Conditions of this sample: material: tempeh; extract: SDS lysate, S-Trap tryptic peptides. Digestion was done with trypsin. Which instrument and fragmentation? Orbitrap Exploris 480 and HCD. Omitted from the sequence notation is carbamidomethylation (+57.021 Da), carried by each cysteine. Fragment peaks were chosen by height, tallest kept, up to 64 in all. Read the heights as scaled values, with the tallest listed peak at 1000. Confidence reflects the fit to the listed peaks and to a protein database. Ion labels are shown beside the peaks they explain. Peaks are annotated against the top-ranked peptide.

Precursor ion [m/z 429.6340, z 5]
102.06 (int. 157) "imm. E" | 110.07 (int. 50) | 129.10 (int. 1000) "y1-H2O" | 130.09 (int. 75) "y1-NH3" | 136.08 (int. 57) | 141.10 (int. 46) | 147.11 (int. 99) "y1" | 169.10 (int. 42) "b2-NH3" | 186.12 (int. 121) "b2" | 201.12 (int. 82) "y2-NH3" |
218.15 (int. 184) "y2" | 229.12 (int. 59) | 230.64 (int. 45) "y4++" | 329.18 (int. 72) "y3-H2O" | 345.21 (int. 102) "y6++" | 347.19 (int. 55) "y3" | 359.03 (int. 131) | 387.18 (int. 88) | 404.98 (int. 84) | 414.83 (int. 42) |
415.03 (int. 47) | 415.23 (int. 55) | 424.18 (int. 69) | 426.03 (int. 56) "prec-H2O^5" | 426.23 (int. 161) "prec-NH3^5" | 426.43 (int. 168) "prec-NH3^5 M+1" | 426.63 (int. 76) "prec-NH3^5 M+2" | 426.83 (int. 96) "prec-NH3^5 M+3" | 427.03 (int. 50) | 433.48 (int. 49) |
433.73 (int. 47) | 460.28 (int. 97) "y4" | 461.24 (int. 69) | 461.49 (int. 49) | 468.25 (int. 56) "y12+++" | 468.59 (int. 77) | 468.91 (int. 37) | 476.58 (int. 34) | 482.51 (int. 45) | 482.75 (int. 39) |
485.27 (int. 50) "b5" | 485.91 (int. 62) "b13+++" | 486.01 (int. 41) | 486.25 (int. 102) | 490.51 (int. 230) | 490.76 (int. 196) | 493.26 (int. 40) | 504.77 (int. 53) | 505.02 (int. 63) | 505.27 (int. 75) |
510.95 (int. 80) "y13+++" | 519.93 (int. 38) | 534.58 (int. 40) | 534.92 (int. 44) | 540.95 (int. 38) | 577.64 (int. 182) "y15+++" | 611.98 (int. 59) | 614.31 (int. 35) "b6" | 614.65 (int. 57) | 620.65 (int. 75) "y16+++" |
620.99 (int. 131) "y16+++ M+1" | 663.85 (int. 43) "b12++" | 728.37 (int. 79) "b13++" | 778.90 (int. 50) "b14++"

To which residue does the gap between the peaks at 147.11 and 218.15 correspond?
The gap amounts to 71.04; the matching residue is alanine (A) at residue mass 71.04.

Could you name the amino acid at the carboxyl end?
K = lysine.

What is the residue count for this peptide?
Peptide length = 19 residues.

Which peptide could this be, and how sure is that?
GKVEAEKARPMEETKLEAK
Conf.: firm, 99%